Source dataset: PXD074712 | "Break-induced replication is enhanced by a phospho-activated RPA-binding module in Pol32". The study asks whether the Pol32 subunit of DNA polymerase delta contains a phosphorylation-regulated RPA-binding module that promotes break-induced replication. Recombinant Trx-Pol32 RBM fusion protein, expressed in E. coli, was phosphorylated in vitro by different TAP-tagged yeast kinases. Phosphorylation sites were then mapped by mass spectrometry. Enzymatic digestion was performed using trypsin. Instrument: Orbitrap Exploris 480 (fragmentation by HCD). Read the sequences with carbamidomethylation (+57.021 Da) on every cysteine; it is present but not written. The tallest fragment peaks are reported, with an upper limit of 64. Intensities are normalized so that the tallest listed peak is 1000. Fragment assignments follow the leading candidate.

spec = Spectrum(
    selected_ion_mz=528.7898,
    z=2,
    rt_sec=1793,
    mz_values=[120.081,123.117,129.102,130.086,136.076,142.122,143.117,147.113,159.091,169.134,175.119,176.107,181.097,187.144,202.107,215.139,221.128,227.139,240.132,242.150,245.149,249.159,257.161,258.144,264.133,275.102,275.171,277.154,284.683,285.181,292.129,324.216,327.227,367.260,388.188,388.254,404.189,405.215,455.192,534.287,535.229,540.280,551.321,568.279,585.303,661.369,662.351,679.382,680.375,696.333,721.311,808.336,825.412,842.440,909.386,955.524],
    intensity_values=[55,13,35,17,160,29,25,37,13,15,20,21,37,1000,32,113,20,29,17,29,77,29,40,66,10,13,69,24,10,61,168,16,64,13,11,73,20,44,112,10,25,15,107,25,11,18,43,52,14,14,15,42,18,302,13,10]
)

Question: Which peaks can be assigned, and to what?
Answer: 147.113 y1, 275.171 y2, 388.254 y3, 551.321 y4, 679.382 y5, 842.440 y6, 955.524 y7, 215.139 b2, 129.102 y1-H2O, 130.086 y1-NH3, 257.161 y2-H2O, 258.144 y2-NH3, 534.287 y4-NH3, 662.351 y5-NH3, 825.412 y6-NH3, 187.144 a2, 242.150 internal-LQ, 249.159 internal-IY-CO, 264.133 internal-YQ-CO, 277.154 internal-IY, 292.129 internal-YQ, 405.215 internal-IYQ, 455.192 internal-YQY, 568.279 internal-IYQY, 136.076 immonium Y

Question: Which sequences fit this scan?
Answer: TIYQYLQK
Assignment confidence: 0.99
Alternatives: none
Likely interfering peptide: FTSWMGGDR [z=2] - 175.119 y1, 404.189 y4, 535.229 y5, 721.311 y6, 808.336 y7, 909.386 y8